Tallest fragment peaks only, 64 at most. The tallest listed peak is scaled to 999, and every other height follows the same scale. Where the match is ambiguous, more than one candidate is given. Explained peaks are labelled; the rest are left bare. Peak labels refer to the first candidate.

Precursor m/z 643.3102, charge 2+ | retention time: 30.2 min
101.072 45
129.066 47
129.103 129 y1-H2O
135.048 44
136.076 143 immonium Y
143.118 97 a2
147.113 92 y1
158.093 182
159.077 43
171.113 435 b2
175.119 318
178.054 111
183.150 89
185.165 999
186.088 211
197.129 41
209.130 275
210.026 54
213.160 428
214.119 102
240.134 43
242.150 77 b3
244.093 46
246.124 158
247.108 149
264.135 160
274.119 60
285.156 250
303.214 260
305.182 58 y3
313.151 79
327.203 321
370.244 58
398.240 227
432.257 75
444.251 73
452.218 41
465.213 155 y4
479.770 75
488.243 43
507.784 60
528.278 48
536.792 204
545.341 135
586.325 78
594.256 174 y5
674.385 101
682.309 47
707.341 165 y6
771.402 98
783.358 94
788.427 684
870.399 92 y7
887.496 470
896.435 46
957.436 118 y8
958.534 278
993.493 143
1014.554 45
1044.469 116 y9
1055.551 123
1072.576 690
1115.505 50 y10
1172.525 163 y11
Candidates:
  IGASSYIEC(cam)SAK (firm)
Chemical formula: C54H88N14O20S
Theoretical neutral mass: 1284.6020 Da
Share of listed intensity explained: 20%
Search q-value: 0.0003
Measured neutral mass: 1284.606 Da
Order taken from the database: S10-A11

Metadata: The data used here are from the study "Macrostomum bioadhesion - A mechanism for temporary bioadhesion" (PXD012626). The sample analysed here came from Macrostomum lignano. Recorded for this sample: strain: DV1; material: tail tissue; extract: deglycosylated. Cleaved with trypsin. Measured on Q Exactive (HCD).